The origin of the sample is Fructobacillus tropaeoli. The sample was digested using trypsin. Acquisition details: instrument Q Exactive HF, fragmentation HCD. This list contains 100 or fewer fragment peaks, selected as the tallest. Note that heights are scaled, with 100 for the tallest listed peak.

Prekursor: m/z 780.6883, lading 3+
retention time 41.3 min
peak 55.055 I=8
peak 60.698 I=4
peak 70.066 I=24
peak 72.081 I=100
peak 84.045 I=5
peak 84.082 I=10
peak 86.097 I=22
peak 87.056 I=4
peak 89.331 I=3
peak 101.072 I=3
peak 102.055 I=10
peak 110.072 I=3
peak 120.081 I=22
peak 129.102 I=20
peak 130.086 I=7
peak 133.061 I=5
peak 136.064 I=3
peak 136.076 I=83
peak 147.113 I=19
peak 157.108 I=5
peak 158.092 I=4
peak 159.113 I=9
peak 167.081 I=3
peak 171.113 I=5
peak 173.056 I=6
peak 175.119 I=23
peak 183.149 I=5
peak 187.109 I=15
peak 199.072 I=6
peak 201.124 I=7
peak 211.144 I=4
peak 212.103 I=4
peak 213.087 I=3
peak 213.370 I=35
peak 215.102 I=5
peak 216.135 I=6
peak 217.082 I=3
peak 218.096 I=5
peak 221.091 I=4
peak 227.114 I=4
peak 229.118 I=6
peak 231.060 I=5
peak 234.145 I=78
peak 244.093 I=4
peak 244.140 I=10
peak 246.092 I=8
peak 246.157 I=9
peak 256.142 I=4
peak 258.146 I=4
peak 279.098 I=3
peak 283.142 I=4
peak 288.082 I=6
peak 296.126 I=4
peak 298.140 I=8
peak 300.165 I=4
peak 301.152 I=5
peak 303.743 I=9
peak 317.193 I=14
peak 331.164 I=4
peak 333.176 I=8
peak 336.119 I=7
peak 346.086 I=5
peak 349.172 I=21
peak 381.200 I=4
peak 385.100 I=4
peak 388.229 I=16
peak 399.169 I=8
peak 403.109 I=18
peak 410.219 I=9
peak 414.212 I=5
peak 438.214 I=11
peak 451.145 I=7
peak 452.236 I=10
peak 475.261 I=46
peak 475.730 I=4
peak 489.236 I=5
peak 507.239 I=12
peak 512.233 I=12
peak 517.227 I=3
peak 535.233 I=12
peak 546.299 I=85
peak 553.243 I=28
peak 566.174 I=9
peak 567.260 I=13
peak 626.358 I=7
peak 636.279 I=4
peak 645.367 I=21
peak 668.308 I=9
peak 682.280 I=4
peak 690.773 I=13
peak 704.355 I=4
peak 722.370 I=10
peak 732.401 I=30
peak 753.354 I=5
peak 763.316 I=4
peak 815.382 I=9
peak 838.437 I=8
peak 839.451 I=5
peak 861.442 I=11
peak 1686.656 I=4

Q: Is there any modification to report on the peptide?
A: No reportable modification.

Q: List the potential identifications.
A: SRHADTFYGDDDVESVASAAAR
Chance of being right: 99%
Could also be: none

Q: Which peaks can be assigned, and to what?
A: {"72.08": "Imm-V", "84.05": "Imm-E-H2O", "102.06": "Imm-E", "110.07": "Imm-H", "120.08": "Imm-F", "136.08": "Imm-Y", "157.11": "y1-H2O+", "158.09": "y1-NH3+", "159.11": "internal-SV-CO", "171.11": "internal-VA", "173.06": "internal-GD", "175.12": "y1+", "187.11": "internal-SV", "199.07": "internal-DT-H2O", "201.12": "internal-VE-CO", "215.10": "internal-DV", "217.08": "internal-DT", "221.09": "internal-YG", "227.11": "b2-NH3+", "229.12": "internal-VE", "231.06": "internal-DD", "244.14": "b2+", "246.16": "y2+", "258.15": "internal-SVA", "288.08": "internal-GDD", "300.17": "y3-NH3+", "301.15": "internal-ASAA", "317.19": "y3+", "336.12": "internal-YGD", "346.09": "internal-DDD", "381.20": "b3+", "388.23": "y4+", "403.11": "internal-GDDD", "451.15": "internal-YGDD", "452.24": "b4+", "475.26": "y5+", "546.30": "y6+", "567.26": "b5+", "645.37": "y7+", "668.31": "b6+", "690.77": "b12++", "732.40": "y8+", "815.38": "b7+", "861.44": "y9+"}

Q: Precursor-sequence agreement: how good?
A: Theoretical m/z 780.6878; mass error +0.7 ppm.

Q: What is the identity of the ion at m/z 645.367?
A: Peak m/z 645.367 -> y7+: the last 7 residues (VASAAAR), charge 1+.